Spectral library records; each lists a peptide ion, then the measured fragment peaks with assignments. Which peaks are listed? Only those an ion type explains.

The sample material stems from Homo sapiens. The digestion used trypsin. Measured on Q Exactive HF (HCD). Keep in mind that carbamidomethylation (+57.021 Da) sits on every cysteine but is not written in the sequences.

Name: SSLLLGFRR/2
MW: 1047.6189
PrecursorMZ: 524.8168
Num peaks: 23
112.087 22 imm. R-NH3
120.081 19 imm. F
147.076 10 a2+
175.072 25 b2+
175.119 100 y1+
268.158 8 y4++
270.145 85 b3-H2O+
288.155 60 b3+
324.699 10 y5++
373.244 9 a4+
381.245 15 y6++
383.230 10 b4-H2O+
401.239 24 b4+
437.787 24 y7++
481.300 12 y8++
515.812 30 parent-H2O++
518.280 44 y4-NH3+
535.311 33 y4+
631.369 53 y5-NH3+
648.395 27 y5+
744.453 26 y6-NH3+
761.478 10 y6+
874.516 14 b8+
Confidence: very strong

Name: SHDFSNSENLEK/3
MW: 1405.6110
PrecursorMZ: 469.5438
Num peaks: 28
102.055 42 imm. E
110.072 48 imm. H
120.081 55 imm. F
129.102 100 y1-H2O+
130.087 36 y1-NH3+
147.113 63 y1+
184.072 14 int. SN-H2O
189.087 10 int. SE-CO
199.072 11 int. SE-H2O
200.140 14 int. NL-CO
202.082 10 int. SN
217.082 11 int. SE
225.099 70 b2+
228.136 15 int. NL
235.109 13 int. FS
258.145 52 y2-H2O+
276.156 35 y2+
340.124 55 b3+
389.241 24 y3+
459.199 17 a4+
486.256 12 y4-NH3+
487.194 47 b4+
503.282 63 y4+
556.217 32 b5-H2O+
574.229 25 b5+
632.328 27 y5+
688.273 16 b6+
719.359 34 y6+
Confidence: very strong